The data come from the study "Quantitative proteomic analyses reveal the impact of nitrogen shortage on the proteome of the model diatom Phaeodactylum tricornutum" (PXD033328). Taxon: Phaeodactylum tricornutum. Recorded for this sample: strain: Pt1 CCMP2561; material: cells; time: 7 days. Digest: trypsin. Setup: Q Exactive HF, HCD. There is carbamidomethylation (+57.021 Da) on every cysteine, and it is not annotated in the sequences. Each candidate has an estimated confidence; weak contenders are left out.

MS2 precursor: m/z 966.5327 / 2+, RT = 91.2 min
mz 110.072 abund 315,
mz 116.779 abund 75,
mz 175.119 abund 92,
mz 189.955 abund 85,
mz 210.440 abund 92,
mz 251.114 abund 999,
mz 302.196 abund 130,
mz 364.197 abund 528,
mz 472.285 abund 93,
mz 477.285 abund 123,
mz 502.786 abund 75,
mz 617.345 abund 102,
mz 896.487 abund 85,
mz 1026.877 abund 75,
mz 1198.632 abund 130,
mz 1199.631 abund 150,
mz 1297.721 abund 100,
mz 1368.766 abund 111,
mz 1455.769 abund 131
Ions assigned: [(110.072, "immonium H"), (175.119, "y1"), (251.114, "b2"), (364.197, "b3"), (472.285, "y4"), (477.285, "b4"), (617.345, "b6-18"), (1198.632, "y12"), (1199.631, "y12 M+1"), (1297.721, "y13"), (1368.766, "y14"), (1455.769, "y15")]
Best candidate: (ac)-AHILSAVSGSAPDIVPVTR - fairly high, 90%
Modified residues: acetylation on the N-terminus; Calculated mass: 1931.0476 Da; Precursor error: +1.7 ppm; Intensity explained: 82%; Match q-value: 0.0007; Protein match: MGS-like domain-containing protein (PHATRDRAFT_23429, B7GBN9); Position in protein: 2-20